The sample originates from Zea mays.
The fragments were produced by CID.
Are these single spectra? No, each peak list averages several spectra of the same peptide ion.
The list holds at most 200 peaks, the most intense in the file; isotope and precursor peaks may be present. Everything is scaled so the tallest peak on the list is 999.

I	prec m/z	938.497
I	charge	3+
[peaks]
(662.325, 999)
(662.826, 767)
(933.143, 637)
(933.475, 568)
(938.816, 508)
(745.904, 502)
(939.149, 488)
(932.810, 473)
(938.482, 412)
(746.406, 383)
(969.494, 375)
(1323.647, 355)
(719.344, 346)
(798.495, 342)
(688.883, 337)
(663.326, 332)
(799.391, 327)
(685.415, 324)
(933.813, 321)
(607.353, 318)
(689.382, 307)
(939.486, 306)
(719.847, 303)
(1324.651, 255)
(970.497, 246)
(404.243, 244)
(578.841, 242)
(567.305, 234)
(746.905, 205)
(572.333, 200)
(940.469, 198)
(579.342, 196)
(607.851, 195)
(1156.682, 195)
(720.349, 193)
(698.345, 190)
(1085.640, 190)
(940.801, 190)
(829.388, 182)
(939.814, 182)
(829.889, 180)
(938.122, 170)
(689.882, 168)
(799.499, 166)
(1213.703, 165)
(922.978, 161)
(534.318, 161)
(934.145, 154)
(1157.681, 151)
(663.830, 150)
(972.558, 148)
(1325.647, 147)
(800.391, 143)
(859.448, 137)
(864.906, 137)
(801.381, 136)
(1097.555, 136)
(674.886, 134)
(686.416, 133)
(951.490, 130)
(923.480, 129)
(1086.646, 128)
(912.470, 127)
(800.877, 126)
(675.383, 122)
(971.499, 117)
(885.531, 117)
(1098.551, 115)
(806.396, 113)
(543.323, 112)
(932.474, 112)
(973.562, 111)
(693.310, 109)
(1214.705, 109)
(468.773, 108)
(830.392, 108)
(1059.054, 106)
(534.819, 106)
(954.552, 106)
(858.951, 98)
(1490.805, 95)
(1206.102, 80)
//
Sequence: KGSSVIIISSIAGYNPEQGLTMYGVTK
Match probability: 99%
Alternatives: none
Modifications: none | Calculated mass: 2812.4681 Da | Backbone bonds with an ion: 17 of 26
Annotation:
y12++: 662.33
y12++ isotope: 662.83
prec-NH3+++ isotope: 933.14
prec-NH3+++ 2nd isotope: 933.48
prec+++ isotope: 938.82
b15++: 745.90
prec+++ 2nd isotope: 939.15
prec-NH3+++: 932.81
prec+++: 938.48
b15++ isotope: 746.41
y9: 969.49
y12: 1323.65
y13++: 719.34
b8: 798.50
b14++: 688.88
y12++ 2nd isotope: 663.33
y7: 799.39
b7: 685.42
prec-NH3+++ 3rd isotope: 933.81
b13++: 607.35
b14++ isotope: 689.38
prec+++ 3rd isotope: 939.49
y13++ isotope: 719.85
y12 isotope: 1324.65
y9 isotope: 970.50
y4: 404.24
b12++: 578.84
y5: 567.31
b15++ 2nd isotope: 746.91
b6: 572.33
b12++ isotope: 579.34
b13++ isotope: 607.85
b12: 1156.68
y13++ 2nd isotope: 720.35
y6: 698.35
b11: 1085.64
y15++: 829.39
y15++ isotope: 829.89
b14++ 2nd isotope: 689.88
b8 isotope: 799.50
b13: 1213.70
b18++: 922.98
b11-H2O++: 534.32
b12 isotope: 1157.68
y12++ 3rd isotope: 663.83
b10: 972.56
y12 2nd isotope: 1325.65
y7 isotope: 800.39
b17++ isotope: 859.45
y16++: 864.91
y14++ isotope: 801.38
y10: 1097.56
b7 isotope: 686.42
b19++: 951.49
b18++ isotope: 923.48
b11 isotope: 1086.65
y8: 912.47
y14++: 800.88
y9 2nd isotope: 971.50
b9: 885.53
y10 isotope: 1098.55
b11++: 543.32
prec-H2O+++: 932.47
b10 isotope: 973.56
b13 isotope: 1214.71
y15++ 2nd isotope: 830.39
b11-H2O++ isotope: 534.82
b10-H2O: 954.55
b17++: 858.95
b15: 1490.81